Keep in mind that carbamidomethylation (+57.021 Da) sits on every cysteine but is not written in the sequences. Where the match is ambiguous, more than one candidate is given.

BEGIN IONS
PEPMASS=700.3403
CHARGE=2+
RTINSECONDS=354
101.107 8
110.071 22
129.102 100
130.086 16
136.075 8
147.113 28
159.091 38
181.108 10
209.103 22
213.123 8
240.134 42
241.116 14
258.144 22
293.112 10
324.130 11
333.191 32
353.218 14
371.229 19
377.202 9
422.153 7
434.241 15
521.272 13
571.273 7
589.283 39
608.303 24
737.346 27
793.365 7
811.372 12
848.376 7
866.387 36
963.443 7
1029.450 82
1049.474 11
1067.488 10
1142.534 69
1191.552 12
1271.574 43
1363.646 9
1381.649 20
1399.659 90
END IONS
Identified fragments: 147.113 (y1) | 333.191 (y2) | 434.241 (y3) | 521.272 (y4) | 608.303 (y5) | 737.346 (y6) | 866.387 (y7) | 1029.450 (y8) | 1142.534 (y9) | 1271.574 (y10) | 258.144 (b2) | 371.229 (b3) | 1067.488 (b9) | 129.102 (y1-H2O) | 130.086 (y1-NH3) | 848.376 (y7-H2O) | 240.134 (b2-H2O) | 241.116 (b2-NH3) | 353.218 (b3-H2O) | 1049.474 (b9-H2O) | 101.107 (a1) | 293.112 (internal YE) | 422.153 (internal YEE) | 136.075 (immonium Y) | 159.091 (immonium W)
Candidate peptides:
#1 KEIYEESSTWK (0.99)
Mods: none
Chemical formula: C63H94N14O22
Monoisotopic mass: 1398.6667 Da
Share of listed intensity explained: 71%
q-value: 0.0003

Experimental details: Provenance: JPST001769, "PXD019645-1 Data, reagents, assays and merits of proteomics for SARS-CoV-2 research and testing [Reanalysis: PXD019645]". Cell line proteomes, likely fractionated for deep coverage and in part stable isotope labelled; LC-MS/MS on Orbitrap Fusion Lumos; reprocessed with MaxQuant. Proteins were subjected to digestion with trypsin. Mass spectrometer used: Orbitrap Fusion Lumos.